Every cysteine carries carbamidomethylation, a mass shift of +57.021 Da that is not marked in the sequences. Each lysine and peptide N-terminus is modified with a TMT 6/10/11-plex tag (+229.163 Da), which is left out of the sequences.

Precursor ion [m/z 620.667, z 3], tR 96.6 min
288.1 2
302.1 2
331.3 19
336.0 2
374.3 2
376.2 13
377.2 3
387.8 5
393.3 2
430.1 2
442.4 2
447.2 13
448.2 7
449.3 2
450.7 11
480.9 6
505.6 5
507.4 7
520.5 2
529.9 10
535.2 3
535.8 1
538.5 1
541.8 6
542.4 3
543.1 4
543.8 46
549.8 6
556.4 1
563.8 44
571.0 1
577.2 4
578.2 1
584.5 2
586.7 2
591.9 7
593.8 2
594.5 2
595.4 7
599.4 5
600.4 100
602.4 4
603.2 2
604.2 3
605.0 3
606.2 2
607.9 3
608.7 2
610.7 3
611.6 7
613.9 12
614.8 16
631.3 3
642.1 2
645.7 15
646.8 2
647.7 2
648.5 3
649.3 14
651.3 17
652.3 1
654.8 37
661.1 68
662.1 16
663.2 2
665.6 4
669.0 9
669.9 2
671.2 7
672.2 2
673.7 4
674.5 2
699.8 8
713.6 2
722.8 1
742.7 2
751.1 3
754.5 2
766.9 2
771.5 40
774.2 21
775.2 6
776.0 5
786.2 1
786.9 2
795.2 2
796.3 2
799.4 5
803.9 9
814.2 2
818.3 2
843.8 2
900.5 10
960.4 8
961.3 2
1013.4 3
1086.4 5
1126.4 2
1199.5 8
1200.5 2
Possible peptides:
1) EALQNDWLPFELR 0.99
Mods: only the fixed ones; Chemical formula: C83[13C]4H131N20[15N]O24; Backbone bonds with an ion: 7 of 12; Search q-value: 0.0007; Precursor neutral mass: 1858.979 Da; Order taken from the database: E1-L3, N5-D6, F10-E11, L12-R13
Labelled peaks:
288.1: y2
331.3: y5^2 or a1
387.8: y6^2
450.7: b6^2
480.9: y7^2
543.1: b3
543.8: b7^2
595.4: y9^2
600.4: b8^2
614.8: p-H2O^3
649.3: b9^2
661.1: y5
662.1: y5+i
671.2: b4
672.2: b4+i
774.2: y6
775.2: y6+i
900.5: b6
960.4: y7
961.3: y7+i
1086.4: b7
1199.5: b8
1200.5: b8+i

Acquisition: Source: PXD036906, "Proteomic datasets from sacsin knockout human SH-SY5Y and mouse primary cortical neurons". Species: Mus musculus. Protein cleavage by trypsin. Fragmentation used: CID. Expect fragment mass errors of up to 0.5 m/z.